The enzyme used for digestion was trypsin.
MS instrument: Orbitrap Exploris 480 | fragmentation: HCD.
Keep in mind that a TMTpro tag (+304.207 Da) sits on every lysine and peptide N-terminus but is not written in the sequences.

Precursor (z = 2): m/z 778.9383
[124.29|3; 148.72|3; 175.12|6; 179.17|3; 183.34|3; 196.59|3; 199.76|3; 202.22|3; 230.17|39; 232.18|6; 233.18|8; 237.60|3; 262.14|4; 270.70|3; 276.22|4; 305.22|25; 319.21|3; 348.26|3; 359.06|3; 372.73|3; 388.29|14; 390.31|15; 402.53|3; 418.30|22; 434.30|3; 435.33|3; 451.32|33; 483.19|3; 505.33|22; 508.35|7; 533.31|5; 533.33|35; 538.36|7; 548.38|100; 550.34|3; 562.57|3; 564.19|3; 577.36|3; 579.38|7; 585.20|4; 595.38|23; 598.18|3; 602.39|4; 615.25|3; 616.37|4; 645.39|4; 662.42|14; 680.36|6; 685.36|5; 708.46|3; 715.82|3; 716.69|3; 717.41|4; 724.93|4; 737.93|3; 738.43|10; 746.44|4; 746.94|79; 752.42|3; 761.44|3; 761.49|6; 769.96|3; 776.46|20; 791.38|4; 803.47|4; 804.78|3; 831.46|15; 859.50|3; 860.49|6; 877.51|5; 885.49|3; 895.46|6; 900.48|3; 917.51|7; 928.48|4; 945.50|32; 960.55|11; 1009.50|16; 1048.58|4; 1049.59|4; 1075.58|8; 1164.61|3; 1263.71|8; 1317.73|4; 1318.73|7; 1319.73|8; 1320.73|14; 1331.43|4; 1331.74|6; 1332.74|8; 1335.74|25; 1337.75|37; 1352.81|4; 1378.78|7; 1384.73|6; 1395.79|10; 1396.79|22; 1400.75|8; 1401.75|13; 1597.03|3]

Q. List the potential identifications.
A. LDM(+15.99)TNNPK (prob. 0.99)

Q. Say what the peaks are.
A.
intact tag 305.22
a1+ 390.31
b1+ 418.30
y1-NH3+ 434.30
y1+ 451.32
a2+ 505.33
b2+ 533.33
y2+ 548.38
b3-CH4SO+ 616.37
y3-NH3+ 645.39
y3+ 662.42
b3+ 680.36
b4-CH4SO+ 717.41
precursor-CH4SO++ 746.94
y4+ 776.46
b5-CH4SO+ 831.46
y5-H2O+ 859.50
y5-NH3+ 860.49
y5+ 877.51
b5+ 895.46
b6-CH4SO+ 945.50
y6-CH4SO+ 960.55
b6+ 1009.50
y7-CH4SO+ 1075.58

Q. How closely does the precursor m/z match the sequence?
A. The calculated m/z equals 778.9335; accordingly, the error equals +6.1 ppm.

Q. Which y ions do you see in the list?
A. y1, y2, y3, y4 and y5.